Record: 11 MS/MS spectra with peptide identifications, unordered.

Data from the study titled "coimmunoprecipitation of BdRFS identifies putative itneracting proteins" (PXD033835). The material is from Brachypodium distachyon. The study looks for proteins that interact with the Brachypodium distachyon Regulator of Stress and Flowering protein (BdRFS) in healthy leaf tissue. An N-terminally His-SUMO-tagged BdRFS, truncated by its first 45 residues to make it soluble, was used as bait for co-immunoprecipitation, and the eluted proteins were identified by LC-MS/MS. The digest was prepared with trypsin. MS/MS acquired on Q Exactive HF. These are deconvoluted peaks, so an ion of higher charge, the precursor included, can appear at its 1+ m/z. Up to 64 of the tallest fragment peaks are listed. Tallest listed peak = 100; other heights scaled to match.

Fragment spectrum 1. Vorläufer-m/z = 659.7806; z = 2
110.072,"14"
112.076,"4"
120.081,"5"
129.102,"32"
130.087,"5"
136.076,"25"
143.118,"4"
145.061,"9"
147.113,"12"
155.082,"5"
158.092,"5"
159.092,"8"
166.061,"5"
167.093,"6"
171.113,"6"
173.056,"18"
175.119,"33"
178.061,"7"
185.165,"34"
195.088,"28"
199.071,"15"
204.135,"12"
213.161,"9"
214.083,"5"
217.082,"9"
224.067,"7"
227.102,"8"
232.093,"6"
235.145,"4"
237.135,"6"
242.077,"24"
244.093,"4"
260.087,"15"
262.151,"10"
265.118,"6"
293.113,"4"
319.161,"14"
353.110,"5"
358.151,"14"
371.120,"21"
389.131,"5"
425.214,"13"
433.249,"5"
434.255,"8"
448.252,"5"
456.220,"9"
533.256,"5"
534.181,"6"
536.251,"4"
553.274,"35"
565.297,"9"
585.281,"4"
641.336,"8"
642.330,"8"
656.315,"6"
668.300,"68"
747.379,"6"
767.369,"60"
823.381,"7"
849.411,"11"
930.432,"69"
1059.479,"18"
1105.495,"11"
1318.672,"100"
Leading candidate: DGSEYVDQYSR
Certainty: high
Alternatives: nothing close
Assigned peaks:
m/z 136.076: immonium Y
m/z 145.061: a2
m/z 158.092: y1-NH3
m/z 173.056: b2
m/z 175.119: y1
m/z 199.071: internal SE-H2O
m/z 217.082: internal SE
m/z 232.093: a3
m/z 242.077: b3-H2O
m/z 244.093: internal DQ
m/z 260.087: b3
m/z 262.151: y2
m/z 265.118: internal EY-CO
m/z 293.113: internal EY
m/z 371.120: b4-H2O
m/z 389.131: b4
m/z 425.214: y3
m/z 534.181: b5-H2O
m/z 536.251: y4-NH3
m/z 553.274: y4
m/z 668.300: y5
m/z 767.369: y6
m/z 930.432: y7
m/z 1059.479: y8

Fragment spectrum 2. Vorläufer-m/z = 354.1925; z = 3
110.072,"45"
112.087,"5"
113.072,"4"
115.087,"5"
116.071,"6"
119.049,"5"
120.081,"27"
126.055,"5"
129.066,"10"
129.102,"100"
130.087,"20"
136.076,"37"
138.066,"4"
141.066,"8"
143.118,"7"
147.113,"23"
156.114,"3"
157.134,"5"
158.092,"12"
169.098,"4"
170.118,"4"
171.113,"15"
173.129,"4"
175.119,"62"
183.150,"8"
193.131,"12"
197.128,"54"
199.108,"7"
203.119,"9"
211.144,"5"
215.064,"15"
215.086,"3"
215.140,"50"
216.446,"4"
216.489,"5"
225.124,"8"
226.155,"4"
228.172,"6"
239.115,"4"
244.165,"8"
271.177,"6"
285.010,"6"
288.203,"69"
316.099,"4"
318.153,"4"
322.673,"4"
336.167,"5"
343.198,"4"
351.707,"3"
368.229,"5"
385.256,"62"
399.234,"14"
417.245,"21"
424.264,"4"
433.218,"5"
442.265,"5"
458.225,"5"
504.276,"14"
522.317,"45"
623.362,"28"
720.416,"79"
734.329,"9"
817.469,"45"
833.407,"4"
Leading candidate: VKVDDSELR
Certainty: high
Alternatives: nothing close
Assigned peaks:
m/z 112.087: immonium R-NH3
m/z 158.092: y1-NH3
m/z 175.119: y1
m/z 211.144: b2-NH3
m/z 228.172: b2
m/z 271.177: y2-NH3
m/z 288.203: y2
m/z 343.198: internal KVD
m/z 399.234: y3-H2O
m/z 417.245: y3
m/z 442.265: b4
m/z 458.225: internal KVDD
m/z 504.276: y4
m/z 734.329: y6
m/z 833.407: y7

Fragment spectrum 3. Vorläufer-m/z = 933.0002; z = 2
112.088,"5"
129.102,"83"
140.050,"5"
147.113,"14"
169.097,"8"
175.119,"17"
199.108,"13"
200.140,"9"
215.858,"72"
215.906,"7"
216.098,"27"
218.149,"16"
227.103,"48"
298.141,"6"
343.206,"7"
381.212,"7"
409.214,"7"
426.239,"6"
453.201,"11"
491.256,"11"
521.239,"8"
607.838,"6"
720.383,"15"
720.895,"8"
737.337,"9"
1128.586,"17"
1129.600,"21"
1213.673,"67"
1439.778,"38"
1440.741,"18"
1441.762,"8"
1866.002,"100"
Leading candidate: KAPEPEPTFQVLANPAR
Certainty: fairly high
Alternatives: nothing close
Assigned peaks:
m/z 112.088: immonium R-NH3
m/z 175.119: y1
m/z 200.140: b2
m/z 298.141: internal APE
m/z 343.206: y3
m/z 409.214: b4-NH3
m/z 426.239: b4
m/z 453.201: internal PEPE
m/z 720.383: y13 2+
m/z 1213.673: y11
m/z 1439.778: y13

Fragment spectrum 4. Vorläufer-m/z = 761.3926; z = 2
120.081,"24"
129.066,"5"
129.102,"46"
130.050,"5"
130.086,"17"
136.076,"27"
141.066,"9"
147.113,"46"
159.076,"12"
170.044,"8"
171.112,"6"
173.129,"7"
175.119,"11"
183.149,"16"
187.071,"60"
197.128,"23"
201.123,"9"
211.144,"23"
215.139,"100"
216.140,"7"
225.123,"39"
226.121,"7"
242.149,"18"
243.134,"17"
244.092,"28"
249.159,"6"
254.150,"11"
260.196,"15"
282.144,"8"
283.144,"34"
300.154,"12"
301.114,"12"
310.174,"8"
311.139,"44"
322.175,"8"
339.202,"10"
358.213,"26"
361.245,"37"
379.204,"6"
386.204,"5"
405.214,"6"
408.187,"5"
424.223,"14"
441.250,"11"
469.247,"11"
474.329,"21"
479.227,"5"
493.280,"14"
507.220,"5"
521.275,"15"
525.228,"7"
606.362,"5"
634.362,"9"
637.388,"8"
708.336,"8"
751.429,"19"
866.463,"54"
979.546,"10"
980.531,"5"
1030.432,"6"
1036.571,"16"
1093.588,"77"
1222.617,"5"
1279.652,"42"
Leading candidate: ELGEGGIDNYLTIK
Certainty: high
Alternatives: nothing close
Assigned peaks:
m/z 129.102: y1-H2O
m/z 130.086: y1-NH3
m/z 136.076: immonium Y
m/z 147.113: y1
m/z 159.076: internal GE-CO
m/z 171.112: internal LG
m/z 187.071: internal GE
m/z 215.139: a2
m/z 216.140: a2 13C
m/z 225.123: b2-H2O
m/z 243.134: b2
m/z 244.092: internal GEG
m/z 260.196: y2
m/z 282.144: b3-H2O
m/z 300.154: b3
m/z 301.114: internal GEGG
m/z 361.245: y3
m/z 474.329: y4
m/z 525.228: b6-H2O
m/z 637.388: y5
m/z 751.429: y6
m/z 866.463: y7
m/z 979.546: y8
m/z 1036.571: y9
m/z 1093.588: y10
m/z 1279.652: y12

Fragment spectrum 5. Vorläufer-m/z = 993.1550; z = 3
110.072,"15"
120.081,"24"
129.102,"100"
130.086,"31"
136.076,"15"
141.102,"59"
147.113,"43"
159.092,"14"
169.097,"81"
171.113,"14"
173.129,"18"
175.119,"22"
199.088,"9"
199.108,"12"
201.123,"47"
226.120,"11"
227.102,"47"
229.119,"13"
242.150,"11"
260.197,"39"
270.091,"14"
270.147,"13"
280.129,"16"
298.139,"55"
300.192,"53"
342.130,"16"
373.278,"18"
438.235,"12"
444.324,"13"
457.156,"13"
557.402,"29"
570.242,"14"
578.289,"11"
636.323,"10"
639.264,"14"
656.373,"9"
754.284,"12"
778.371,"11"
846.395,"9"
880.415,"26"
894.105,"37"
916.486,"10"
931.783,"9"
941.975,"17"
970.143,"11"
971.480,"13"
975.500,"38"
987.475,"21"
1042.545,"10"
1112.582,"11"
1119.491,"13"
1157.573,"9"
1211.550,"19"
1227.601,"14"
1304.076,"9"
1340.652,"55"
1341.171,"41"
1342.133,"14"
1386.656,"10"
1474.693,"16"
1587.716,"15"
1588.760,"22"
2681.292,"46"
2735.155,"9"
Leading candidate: APEPEDDIMNEKNPRPLDEDDIALLK
Certainty: fairly high
Alternatives: nothing close
Assigned peaks:
m/z 129.102: y1-H2O
m/z 130.086: y1-NH3
m/z 141.102: a2
m/z 147.113: y1
m/z 169.097: b2
m/z 260.197: y2
m/z 270.147: a3
m/z 280.129: b3-H2O
m/z 298.139: b3
m/z 342.130: internal PED
m/z 373.278: y3
m/z 444.324: y4
m/z 457.156: internal PEDD
m/z 557.402: y5
m/z 570.242: internal PEDDI
m/z 639.264: b6
m/z 754.284: b7
m/z 894.105: y23 3+
m/z 916.486: y8
m/z 987.475: prec-NH3 3+
m/z 1112.582: y19 2+
m/z 1227.601: y21 2+
m/z 1340.652: y23 2+

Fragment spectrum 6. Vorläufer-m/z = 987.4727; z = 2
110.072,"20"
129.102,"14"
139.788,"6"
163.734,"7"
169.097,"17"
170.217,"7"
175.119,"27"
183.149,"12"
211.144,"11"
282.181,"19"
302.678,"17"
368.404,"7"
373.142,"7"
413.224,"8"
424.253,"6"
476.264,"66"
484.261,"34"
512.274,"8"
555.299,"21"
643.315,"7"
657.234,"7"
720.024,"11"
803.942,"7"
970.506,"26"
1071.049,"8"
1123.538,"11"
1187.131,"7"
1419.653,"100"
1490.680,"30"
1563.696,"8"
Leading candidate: APLMAAPDWEEKEM(ox)ALR
Certainty: fairly high
Alternatives: nothing close
Assigned peaks:
m/z 169.097: b2
m/z 175.119: y1
m/z 183.149: internal PL-CO
m/z 211.144: internal PL
m/z 282.181: b3
m/z 413.224: b4
m/z 484.261: b5
m/z 555.299: b6
m/z 1419.653: y11
m/z 1490.680: y12

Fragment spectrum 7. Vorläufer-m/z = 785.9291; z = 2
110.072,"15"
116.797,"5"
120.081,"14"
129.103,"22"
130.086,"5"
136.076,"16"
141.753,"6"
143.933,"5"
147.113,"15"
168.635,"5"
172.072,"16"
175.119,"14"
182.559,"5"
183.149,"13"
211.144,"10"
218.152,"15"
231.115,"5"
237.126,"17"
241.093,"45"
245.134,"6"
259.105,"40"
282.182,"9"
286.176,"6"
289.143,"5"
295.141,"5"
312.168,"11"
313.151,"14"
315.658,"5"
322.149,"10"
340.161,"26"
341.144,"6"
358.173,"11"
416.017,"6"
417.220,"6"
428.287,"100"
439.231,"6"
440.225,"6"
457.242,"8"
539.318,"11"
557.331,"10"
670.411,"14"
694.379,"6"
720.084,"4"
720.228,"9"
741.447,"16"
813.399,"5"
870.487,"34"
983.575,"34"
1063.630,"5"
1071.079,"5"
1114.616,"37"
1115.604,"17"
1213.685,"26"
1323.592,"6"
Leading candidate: GNSVVMIEALEPIAK
Certainty: high
Alternatives: nothing close
Assigned peaks:
m/z 129.103: y1-H2O
m/z 130.086: y1-NH3
m/z 147.113: y1
m/z 172.072: b2
m/z 183.149: internal PI-CO
m/z 211.144: internal PI
m/z 218.152: y2
m/z 231.115: internal VM
m/z 241.093: b3-H2O
m/z 245.134: internal MI
m/z 259.105: b3
m/z 282.182: internal PIA
m/z 286.176: internal SVV
m/z 340.161: b4-H2O
m/z 341.144: b4-NH3
m/z 358.173: b4
m/z 417.220: internal SVVM
m/z 428.287: y4
m/z 439.231: b5-H2O
m/z 457.242: b5
m/z 539.318: y5-H2O
m/z 557.331: y5
m/z 670.411: y6
m/z 741.447: y7
m/z 870.487: y8
m/z 983.575: y9
m/z 1114.616: y10
m/z 1213.685: y11

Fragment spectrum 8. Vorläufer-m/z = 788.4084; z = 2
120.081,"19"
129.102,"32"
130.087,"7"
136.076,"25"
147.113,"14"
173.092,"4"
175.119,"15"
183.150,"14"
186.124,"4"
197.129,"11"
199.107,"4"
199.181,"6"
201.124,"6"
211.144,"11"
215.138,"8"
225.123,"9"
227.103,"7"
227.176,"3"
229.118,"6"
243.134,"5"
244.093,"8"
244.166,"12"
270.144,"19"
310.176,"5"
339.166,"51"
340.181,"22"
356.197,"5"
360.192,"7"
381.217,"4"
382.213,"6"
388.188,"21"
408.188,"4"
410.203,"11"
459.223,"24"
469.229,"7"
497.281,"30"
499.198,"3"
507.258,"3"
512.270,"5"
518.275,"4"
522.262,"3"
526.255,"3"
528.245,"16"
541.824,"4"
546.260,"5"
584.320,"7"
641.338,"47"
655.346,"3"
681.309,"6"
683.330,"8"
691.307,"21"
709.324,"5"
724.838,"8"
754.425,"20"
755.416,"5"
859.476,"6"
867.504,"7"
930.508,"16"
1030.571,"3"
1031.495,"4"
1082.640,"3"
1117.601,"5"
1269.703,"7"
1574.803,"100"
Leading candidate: (pyro)-QYIASYLIGSPPQR
Certainty: high
Alternatives: nothing close
Assigned peaks:
m/z 136.076: immonium Y
m/z 175.119: y1
m/z 339.166: internal GSPP
m/z 360.192: a3
m/z 388.188: b3
m/z 410.203: internal SPPQ
m/z 459.223: b4
m/z 497.281: y4
m/z 528.245: b5-H2O
m/z 546.260: b5
m/z 584.320: y5
m/z 641.338: y6
m/z 691.307: b6-H2O
m/z 709.324: b6
m/z 754.425: y7
m/z 867.504: y8
m/z 1030.571: y9
m/z 1117.601: y10

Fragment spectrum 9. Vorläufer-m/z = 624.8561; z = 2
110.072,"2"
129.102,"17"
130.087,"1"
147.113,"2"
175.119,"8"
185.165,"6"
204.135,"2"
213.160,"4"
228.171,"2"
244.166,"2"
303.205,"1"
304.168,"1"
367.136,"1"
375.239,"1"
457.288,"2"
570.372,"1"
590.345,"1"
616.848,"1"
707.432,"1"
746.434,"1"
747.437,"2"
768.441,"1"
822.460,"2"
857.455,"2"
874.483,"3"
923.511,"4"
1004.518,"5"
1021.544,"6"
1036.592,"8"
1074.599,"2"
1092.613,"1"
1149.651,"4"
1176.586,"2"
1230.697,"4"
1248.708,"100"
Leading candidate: VKFTAEELRR
Certainty: fairly high
Alternatives: nothing close
Assigned peaks:
m/z 175.119: y1
m/z 228.171: b2
m/z 375.239: b3
m/z 857.455: y7-NH3
m/z 874.483: y7
m/z 1004.518: y8-NH3
m/z 1021.544: y8
m/z 1074.599: b9
m/z 1149.651: y9
m/z 1248.708: prec

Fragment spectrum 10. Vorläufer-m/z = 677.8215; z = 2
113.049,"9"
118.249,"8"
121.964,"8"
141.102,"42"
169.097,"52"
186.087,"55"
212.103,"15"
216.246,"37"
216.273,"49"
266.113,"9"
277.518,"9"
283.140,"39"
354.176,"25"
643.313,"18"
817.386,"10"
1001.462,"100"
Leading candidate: ANPAPSSSPGNNNK
Certainty: fairly high
Alternatives: nothing close
Assigned peaks:
m/z 141.102: internal PA-CO
m/z 169.097: internal PA
m/z 186.087: b2
m/z 212.103: internal NP
m/z 266.113: b3-NH3
m/z 283.140: b3
m/z 354.176: b4
m/z 643.313: y6
m/z 1001.462: y10

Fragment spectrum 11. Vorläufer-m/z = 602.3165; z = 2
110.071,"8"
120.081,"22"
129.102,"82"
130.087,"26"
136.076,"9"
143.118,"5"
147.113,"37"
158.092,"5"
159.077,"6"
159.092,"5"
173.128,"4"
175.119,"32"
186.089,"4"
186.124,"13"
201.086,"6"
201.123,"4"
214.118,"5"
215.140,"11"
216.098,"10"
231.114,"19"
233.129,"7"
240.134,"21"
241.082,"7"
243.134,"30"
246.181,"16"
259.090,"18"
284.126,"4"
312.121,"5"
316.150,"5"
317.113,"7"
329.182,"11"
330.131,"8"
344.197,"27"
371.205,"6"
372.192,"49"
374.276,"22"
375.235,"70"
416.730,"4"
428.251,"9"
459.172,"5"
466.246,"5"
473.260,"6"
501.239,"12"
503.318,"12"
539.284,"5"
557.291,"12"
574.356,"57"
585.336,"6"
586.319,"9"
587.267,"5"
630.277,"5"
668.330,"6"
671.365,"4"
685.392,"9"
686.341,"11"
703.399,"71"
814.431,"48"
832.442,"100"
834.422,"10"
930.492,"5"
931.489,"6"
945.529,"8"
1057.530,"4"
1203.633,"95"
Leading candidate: (pyro)-QFIEEAEKVK
Certainty: high
Alternatives: nothing close
Assigned peaks:
m/z 120.081: immonium F
m/z 129.102: y1-H2O
m/z 130.087: y1-NH3
m/z 147.113: y1
m/z 201.086: internal EA
m/z 215.140: internal IE-CO
m/z 231.114: a2
m/z 243.134: internal IE
m/z 246.181: y2
m/z 312.121: internal EEA-H2O
m/z 329.182: internal AEK
m/z 330.131: internal EEA
m/z 344.197: a3
m/z 372.192: b3
m/z 374.276: y3
m/z 428.251: internal AEKV
m/z 459.172: internal EEAE
m/z 501.239: b4
m/z 503.318: y4
m/z 574.356: y5
m/z 630.277: b5
m/z 685.392: y6-H2O
m/z 703.399: y6
m/z 814.431: y7-H2O
m/z 832.442: y7
m/z 945.529: y8
m/z 1057.530: b9
m/z 1203.633: prec